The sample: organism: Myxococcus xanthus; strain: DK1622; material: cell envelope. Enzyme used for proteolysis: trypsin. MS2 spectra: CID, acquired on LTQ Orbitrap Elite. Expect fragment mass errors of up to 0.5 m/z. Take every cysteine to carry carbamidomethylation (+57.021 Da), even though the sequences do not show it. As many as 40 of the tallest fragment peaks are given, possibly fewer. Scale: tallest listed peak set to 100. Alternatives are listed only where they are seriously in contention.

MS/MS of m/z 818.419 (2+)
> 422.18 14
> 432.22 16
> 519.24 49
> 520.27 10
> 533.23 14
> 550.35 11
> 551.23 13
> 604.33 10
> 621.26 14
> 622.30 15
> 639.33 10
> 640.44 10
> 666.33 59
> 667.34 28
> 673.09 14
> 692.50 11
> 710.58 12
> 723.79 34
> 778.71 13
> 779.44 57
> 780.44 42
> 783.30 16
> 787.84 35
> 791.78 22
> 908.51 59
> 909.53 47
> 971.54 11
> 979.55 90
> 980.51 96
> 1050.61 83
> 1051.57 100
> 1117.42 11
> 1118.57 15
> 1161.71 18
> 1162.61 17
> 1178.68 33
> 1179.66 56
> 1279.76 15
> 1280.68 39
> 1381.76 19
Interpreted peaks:
432.22 y4
519.24 y5
666.33 y6
779.44 y7
908.51 y8
979.55 y9
1050.61 y10
1178.68 y11
1279.76 y12
639.33 b7-H2O
520.27 y5 isotope
667.34 y6 isotope
Best candidate: GPTTTQAAELFSGEVK
How sure: very strong, 99%
PTMs: none | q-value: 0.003 | Order not shown by the fragments: G1-T4, G13-K16